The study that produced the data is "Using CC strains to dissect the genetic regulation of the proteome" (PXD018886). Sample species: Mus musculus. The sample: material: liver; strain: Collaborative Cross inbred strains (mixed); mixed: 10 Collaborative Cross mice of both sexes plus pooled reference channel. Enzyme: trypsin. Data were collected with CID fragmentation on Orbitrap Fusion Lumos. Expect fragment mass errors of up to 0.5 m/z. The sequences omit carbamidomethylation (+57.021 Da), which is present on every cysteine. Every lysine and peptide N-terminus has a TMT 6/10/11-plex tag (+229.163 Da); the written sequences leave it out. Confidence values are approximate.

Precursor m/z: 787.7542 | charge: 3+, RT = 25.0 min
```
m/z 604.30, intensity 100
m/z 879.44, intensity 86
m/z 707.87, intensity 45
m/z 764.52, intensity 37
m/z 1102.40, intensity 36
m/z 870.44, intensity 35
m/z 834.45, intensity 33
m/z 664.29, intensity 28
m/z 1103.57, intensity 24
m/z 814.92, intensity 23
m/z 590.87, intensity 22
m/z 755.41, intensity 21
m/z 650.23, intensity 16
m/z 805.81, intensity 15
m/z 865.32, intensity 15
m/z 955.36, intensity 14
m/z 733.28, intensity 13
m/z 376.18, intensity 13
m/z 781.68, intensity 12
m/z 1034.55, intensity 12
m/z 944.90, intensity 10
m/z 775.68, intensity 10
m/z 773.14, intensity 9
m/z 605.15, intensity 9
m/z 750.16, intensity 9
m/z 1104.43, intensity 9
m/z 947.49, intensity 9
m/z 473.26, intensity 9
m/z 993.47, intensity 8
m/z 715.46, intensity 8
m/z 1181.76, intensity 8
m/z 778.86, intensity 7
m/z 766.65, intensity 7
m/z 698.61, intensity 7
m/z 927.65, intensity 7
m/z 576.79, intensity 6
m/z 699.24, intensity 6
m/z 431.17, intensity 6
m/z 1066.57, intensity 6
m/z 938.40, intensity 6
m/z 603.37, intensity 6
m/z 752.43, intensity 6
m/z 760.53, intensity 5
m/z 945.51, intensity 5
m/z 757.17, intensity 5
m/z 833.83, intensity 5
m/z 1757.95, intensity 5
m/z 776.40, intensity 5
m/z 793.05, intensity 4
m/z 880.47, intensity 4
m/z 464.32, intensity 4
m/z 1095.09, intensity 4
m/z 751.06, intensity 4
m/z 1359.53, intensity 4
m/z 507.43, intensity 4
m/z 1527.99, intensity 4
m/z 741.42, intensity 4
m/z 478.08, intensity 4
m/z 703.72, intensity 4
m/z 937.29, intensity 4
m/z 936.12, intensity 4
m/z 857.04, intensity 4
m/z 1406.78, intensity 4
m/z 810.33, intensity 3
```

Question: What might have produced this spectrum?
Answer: SRPPCQPQFSLTEPMK
Assignment confidence: almost certain

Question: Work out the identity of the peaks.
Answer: y1 at 376.18; b2 at 473.26; b6++ at 478.08; y2 at 507.43; b8++ at 590.87; y3 at 604.30; y3 iso1 at 605.15; b4-NH3 at 650.23; b9++ at 664.29; y10++ at 703.72; b10++ at 707.87; y4-H2O at 715.46; y4 at 733.28; b11-H2O++ at 755.41; b11++ at 764.52; p-H2O+++ at 781.68; b12-H2O++ at 805.81; b5-NH3 at 810.33; b12++ at 814.92; y5 at 834.45; b13-H2O++ at 870.44; b13++ at 879.44; y14-H2O++ at 936.12; b6-H2O at 937.29; b6-NH3 at 938.40; y14++ at 944.90; y6 at 947.49; b6 at 955.36; b15++ at 993.47; y7 at 1034.55; y8 at 1181.76; y10 at 1406.78; b13 at 1757.95